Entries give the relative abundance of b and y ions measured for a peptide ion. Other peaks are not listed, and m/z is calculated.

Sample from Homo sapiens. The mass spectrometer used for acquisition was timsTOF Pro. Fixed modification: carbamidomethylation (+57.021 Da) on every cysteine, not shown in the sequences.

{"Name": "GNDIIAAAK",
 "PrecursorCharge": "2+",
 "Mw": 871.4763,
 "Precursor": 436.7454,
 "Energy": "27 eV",
 "data": [[287.10, 19, "b3"], [289.19, 23, "y3"], [360.22, 29, "y4"], [400.18, 19, "b4"], [473.31, 100, "y5"], [586.39, 24, "y6"], [701.42, 14, "y7"]]}

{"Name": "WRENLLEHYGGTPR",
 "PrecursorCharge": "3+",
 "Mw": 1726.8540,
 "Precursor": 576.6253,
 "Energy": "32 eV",
 "data": [[343.19, 54, "b2"], [394.20, 100, "y7²⁺"], [430.24, 36, "y4"], [472.23, 98, "b3"], [487.26, 82, "y5"], [539.78, 75, "b8²⁺"], [586.27, 93, "b4"], [650.33, 42, "y6"], [699.36, 66, "b5"], [787.38, 75, "y7"], [812.44, 46, "b6"], [916.43, 58, "y8"], [941.48, 43, "b7"], [1078.54, 95, "b8"]]}

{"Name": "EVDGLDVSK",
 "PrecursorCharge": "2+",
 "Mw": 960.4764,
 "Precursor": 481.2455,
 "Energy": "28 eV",
 "data": [[229.12, 43, "b2"], [234.14, 61, "y2"], [333.21, 68, "y3"], [401.17, 48, "b4"], [448.24, 100, "y4"], [561.32, 45, "y5"], [618.35, 30, "y6"], [733.37, 93, "y7"], [832.44, 26, "y8"]]}

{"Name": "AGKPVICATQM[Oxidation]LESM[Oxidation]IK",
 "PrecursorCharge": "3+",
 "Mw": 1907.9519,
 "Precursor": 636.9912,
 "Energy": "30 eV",
 "data": [[257.16, 45, "b3"], [407.23, 89, "y3"], [449.74, 100, "b9²⁺"], [453.28, 41, "b5"], [494.26, 67, "y4"], [506.25, 63, "y8²⁺"], [566.37, 57, "b6"], [587.29, 46, "b11²⁺"], [623.31, 54, "y5"], [643.83, 74, "b12²⁺"], [726.40, 44, "b7"], [736.39, 49, "y6"], [751.87, 32, "b14²⁺"], [797.43, 43, "b8"], [883.43, 57, "y7"], [898.48, 42, "b9"], [1011.48, 74, "y8"], [1026.54, 15, "b10"], [1112.53, 81, "y9"]]}